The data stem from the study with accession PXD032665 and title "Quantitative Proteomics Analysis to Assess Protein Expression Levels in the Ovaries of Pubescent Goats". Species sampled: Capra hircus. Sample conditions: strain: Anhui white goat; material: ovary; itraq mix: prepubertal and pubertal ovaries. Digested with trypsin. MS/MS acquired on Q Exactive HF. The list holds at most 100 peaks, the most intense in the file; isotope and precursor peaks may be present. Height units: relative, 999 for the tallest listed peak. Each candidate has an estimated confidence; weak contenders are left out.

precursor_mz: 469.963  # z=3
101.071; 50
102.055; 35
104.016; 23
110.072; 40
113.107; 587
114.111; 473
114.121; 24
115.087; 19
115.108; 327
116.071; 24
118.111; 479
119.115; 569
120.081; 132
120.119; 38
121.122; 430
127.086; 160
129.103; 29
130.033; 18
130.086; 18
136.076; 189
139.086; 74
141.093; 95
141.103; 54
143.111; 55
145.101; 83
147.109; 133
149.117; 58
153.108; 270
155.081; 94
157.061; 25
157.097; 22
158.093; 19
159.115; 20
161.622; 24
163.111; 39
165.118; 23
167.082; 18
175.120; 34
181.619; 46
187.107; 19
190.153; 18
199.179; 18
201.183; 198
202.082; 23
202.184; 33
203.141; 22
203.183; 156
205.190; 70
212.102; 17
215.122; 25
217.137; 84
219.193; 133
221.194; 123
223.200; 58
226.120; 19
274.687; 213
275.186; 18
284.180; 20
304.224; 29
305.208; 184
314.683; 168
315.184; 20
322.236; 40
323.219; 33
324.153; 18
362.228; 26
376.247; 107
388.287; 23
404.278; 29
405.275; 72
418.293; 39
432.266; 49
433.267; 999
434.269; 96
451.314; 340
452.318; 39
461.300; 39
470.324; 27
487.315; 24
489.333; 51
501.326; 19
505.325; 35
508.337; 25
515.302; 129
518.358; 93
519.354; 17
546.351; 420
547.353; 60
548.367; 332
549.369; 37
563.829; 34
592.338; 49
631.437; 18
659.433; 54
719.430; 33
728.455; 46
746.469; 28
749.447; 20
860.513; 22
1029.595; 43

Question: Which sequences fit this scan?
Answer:
1. [iTRAQ8plex]-QILSNPK[iTRAQ8plex]: 0.98

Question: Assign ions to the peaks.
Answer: 101.071 [imm Q] | 113.107 [reporter ion] | 114.111 [reporter ion] | 114.121 [reporter ion] | 115.108 [reporter ion] | 118.111 [reporter ion] | 119.115 [reporter ion] | 120.119 [reporter ion] | 121.122 [reporter ion] | 274.687 [y2²⁺] | 275.186 [y2²⁺+i] | 305.208 [cleaved tag] | 405.275 [a1] | 433.267 [b1] | 434.269 [b1+i] | 451.314 [y1] | 452.318 [y1+i] | 518.358 [a2] | 546.351 [b2] | 547.353 [b2+i] | 548.367 [y2] | 549.369 [y2+i] | 631.437 [a3] | 659.433 [b3] | 728.455 [b4-H2O] | 746.469 [b4] | 749.447 [y4] | 860.513 [b5]

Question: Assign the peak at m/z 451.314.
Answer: The ion y1 gives the peak at m/z 451.314; it corresponds to the last residue (K), charge 1+.